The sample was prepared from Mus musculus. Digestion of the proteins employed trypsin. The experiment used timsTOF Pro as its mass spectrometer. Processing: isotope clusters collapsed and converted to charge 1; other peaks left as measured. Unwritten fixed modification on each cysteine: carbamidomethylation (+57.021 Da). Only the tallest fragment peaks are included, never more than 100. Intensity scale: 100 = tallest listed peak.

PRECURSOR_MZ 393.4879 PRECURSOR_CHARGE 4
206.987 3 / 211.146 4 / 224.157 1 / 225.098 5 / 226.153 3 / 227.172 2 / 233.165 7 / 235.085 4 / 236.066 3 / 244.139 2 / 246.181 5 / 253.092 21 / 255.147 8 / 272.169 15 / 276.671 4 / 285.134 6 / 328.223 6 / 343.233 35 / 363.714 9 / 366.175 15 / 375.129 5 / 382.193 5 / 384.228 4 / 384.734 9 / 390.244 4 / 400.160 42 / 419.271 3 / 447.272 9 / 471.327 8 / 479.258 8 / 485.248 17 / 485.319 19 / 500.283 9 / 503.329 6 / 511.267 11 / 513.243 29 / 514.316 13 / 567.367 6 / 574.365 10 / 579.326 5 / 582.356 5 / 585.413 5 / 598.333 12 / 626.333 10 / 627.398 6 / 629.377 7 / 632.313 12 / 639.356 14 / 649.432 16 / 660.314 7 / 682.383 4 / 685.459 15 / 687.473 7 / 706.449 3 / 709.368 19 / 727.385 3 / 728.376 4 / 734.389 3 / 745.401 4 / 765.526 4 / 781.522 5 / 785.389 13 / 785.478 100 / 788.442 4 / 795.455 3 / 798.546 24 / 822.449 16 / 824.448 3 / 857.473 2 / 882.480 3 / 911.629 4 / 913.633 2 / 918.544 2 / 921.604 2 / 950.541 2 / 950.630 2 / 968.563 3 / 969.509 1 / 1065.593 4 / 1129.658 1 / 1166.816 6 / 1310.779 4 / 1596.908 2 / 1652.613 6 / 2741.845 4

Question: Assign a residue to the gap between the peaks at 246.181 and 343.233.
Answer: The peaks are 97.052 apart, matching proline (P) with residue mass 97.053.

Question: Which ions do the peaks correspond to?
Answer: 343.23 (y3), 798.55 (y7), 685.46 (y6), 471.33 (y4), 233.17 (a2), 660.31 (b5), 781.52 (y7-NH3), 246.18 (y2), 582.36 (y10 2+), 1310.78 (y11), 911.63 (y8), 969.51 (b8-H2O)

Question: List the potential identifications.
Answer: FLFDHLLTLKPVK
Confidence in the match: 0.99

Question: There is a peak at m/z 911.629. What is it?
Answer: What appears at m/z 911.629 is y8, namely the last 8 residues (LLTLKPVK), charge 1+.